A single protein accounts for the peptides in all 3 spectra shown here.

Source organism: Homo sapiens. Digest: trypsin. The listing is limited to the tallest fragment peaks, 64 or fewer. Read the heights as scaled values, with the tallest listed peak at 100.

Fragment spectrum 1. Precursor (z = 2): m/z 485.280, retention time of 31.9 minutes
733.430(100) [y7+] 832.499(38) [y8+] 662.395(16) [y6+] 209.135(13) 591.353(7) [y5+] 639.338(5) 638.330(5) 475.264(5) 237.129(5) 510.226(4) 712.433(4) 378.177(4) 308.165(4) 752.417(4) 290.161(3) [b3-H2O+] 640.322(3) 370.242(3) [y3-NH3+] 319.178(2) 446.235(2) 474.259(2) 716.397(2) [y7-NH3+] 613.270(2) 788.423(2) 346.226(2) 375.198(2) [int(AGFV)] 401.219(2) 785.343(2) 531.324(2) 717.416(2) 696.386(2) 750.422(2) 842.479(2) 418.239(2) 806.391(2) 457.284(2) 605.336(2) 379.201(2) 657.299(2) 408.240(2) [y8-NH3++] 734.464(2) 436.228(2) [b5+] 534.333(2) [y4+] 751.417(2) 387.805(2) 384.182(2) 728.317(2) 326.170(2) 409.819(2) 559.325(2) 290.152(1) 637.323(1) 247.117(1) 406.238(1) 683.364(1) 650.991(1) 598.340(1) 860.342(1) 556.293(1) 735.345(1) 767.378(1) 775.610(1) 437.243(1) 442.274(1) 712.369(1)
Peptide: HVAAGFVLR (0.99)

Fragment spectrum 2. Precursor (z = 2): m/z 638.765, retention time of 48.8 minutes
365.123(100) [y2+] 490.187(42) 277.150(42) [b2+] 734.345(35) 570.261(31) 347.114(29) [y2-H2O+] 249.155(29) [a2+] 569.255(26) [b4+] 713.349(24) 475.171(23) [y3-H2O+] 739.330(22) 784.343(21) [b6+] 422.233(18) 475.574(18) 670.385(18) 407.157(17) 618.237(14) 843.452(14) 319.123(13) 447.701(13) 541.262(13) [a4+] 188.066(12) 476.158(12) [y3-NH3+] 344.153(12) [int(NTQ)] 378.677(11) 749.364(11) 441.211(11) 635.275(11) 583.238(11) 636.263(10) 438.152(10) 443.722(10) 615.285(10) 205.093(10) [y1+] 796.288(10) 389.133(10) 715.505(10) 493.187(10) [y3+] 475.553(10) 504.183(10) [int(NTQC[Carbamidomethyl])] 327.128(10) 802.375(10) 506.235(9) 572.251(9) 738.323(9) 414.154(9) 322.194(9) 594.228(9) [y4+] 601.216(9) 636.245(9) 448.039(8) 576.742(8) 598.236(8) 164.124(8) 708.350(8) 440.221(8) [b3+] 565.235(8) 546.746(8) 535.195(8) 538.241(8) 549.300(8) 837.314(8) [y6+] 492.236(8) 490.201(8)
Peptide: YLYENTQC[Carbamidomethyl]W (0.99)

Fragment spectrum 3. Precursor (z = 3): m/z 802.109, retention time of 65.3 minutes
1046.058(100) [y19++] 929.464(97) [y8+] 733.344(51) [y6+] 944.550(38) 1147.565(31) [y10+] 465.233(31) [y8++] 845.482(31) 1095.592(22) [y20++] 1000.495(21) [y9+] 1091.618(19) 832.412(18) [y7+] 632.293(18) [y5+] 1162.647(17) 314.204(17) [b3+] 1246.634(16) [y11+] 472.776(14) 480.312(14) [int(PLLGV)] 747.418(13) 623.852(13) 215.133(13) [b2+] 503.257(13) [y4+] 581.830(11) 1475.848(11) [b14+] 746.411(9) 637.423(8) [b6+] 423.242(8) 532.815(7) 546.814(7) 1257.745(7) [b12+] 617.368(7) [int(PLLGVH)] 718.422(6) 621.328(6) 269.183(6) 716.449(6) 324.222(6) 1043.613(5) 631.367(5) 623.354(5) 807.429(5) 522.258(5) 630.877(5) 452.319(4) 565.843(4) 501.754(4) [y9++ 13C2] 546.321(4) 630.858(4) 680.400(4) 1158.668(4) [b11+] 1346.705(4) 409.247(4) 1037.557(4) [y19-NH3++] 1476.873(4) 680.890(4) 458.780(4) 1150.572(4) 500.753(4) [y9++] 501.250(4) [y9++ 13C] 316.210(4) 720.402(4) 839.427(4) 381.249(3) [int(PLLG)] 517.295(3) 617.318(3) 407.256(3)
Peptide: TLVPLLGVHEVVFAPVTEEQAR (0.99)

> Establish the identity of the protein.
Gastric inhibitory polypeptide receptor (GIPR, P48546).

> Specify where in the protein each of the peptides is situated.
HVAAGFVLR (93-101), YLYENTQCW (279-287), TLVPLLGVHEVVFAPVTEEQAR (345-366).

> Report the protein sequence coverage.
A total of 40 of 466 residues (9%).